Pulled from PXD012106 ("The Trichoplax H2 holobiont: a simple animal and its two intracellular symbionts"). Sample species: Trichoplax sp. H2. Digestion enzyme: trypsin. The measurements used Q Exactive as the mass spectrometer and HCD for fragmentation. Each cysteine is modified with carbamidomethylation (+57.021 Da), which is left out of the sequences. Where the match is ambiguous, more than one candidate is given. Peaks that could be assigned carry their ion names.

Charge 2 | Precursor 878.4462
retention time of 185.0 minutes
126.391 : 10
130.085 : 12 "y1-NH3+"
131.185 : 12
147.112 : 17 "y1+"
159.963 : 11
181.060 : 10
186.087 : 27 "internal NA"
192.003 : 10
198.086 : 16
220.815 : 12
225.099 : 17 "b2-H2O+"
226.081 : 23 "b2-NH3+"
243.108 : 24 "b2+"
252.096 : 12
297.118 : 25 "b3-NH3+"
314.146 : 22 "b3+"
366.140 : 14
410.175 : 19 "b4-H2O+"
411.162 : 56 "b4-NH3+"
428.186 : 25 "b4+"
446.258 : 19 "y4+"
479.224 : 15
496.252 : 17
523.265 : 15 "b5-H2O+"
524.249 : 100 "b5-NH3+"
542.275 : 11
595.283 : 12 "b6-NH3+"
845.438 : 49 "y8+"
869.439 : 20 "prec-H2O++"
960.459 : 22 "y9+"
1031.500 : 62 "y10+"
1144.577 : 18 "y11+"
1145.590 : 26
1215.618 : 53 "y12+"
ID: QNANIALADGNIDEGIK (high, 99%)
Elemental formula: C73H122N22O28
Theoretical neutral mass: 1754.8799 Da
Mass error: -1.2 ppm
Explained intensity: 79%
Bonds covered: 10 of 16
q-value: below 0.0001
From protein: STI1 domain-containing protein (TRIADDRAFT_37729, B3RY90)
Precursor neutral mass: 1754.878 Da
Order taken from the database: Q1-N2, G10-D13, E14-I16